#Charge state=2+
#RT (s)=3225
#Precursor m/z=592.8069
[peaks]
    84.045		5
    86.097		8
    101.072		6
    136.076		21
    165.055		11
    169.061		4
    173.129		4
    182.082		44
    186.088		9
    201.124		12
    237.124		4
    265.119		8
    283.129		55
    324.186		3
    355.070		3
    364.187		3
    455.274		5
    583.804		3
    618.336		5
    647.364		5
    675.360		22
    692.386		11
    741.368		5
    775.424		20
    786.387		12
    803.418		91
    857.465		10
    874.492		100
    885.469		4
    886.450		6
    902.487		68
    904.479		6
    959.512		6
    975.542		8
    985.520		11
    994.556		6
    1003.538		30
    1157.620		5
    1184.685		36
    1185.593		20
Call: GQIRGYQVTY [confident, 99%]
Modified residues: none; Explained intensity: 81%; Bond coverage: 7 of 9; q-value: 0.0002; Source protein: Receptor-type tyrosine-protein phosphatase F (PTPRF, P10586); Position in protein: 739-748; Organism: Homo sapiens; Order not shown by the fragments: G1-Q2, G5-Y6
Labelled peaks:
a8 874.492
b7 803.418
b8 902.487
y2 283.129
y1 182.082
b9 1003.538
b6 675.360
imm Y 136.076
a7 775.424
VT internal 201.124
b7-NH3 786.387
b9-H2O 985.520
b2 186.088
y2-H2O 265.119
a9 975.542
imm L/I 86.097
imm Q 101.072
y7 886.450
a6 647.364
imm Q-NH3 84.045
b4 455.274
VT-CO internal 173.129
b2-NH3 169.061
b8-NH3 885.469
y3-H2O 364.187
prec-H2O++ 583.804

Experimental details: Species of origin: Homo sapiens. Take into account that no protease digestion was applied to these peptides. Mass spectrometer: Q Exactive HF.